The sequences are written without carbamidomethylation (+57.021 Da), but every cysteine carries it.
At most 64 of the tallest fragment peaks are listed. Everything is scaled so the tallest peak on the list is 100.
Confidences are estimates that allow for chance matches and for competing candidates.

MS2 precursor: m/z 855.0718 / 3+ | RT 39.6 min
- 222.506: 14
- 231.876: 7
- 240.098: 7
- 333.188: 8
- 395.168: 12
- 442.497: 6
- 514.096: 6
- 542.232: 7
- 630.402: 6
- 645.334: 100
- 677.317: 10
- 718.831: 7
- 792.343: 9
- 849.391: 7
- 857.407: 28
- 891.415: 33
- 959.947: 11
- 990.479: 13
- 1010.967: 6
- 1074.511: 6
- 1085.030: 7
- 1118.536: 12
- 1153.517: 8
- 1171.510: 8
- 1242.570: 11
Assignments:
- 891.415: y9
- 990.479: y10
- 1118.536: y11
- 677.317: y7
- 792.343: y8
- 333.188: y3
- 849.391: parent-NH3+++
Peptide call: LAQEM(+15.99)SAQQAGGASVQVVDSAADASR
Probability correct: 60%
Other contenders: anything else (prob. 40%)

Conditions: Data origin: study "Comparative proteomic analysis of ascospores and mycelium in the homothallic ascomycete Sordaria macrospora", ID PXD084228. Taxonomy: Sordaria macrospora. Recorded for this sample: genotype: wild type; medium: SWG medium. For digestion, trypsin was used. Precursors were fragmented using HCD; instrument: Q Exactive HF.